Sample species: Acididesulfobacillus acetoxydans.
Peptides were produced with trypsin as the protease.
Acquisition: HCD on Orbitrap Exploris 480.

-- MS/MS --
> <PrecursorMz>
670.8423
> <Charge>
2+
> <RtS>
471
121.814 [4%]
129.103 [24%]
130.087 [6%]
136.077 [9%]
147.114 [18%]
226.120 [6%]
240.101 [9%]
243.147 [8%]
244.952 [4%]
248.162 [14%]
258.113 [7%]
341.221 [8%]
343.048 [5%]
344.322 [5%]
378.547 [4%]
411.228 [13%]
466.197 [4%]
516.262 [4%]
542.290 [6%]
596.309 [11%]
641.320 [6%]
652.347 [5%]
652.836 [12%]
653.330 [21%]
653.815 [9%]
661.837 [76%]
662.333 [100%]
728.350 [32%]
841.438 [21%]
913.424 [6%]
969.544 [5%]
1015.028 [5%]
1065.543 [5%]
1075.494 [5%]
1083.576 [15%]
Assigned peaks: y1-H2O = 129.103, y1-NH3 = 130.087, Y immonium = 136.077, y1 = 147.114, b2-H2O = 240.101, int(NK) = 243.147, y2 = 248.162, b2 = 258.113, y3 = 411.228, y9^2+ = 542.290, b5-NH3 = 596.309, y5 = 641.320, precursor-H2O^2+ = 661.837, precursor-NH3^2+ = 662.333, y6 = 728.350, y7 = 841.438, b8-NH3 = 913.424, y8 = 969.544, y9 = 1083.576
Best match: QENKLSTEYTK
Reliability: 99%
Formula: C57H93N15O22; Calculated mass: 1339.6620 Da; Precursor mass error: +6.0 ppm; Bonds covered: 8 of 10; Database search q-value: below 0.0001; Protein match: Oligoendopeptidase F (DEACI_1068, A0A8S0Y288); Precursor neutral mass: 1339.670 Da